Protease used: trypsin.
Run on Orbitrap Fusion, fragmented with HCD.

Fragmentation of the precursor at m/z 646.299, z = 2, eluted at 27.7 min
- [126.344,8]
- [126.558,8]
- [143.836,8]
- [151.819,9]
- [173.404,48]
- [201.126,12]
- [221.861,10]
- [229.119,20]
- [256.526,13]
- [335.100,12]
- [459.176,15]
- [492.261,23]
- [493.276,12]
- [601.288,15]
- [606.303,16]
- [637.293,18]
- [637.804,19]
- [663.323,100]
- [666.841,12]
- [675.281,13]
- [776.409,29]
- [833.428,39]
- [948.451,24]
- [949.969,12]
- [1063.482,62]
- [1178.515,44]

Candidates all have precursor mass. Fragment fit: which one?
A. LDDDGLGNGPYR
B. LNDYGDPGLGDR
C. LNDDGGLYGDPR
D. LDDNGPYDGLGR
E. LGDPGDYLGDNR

LDDDGLGNGPYR, option A. Matching the b and y ions to the spectrum gives 10 for A, 1 for B, 1 for C, 4 for D and 1 for E.

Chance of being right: 0.99
Marked peaks: 492.261 y4, 606.303 y5, 663.323 y6, 776.409 y7, 833.428 y8, 948.451 y9, 1063.482 y10, 1178.515 y11, 229.119 b2, 459.176 b4, 201.126 a2, 637.293 parent-H2O^2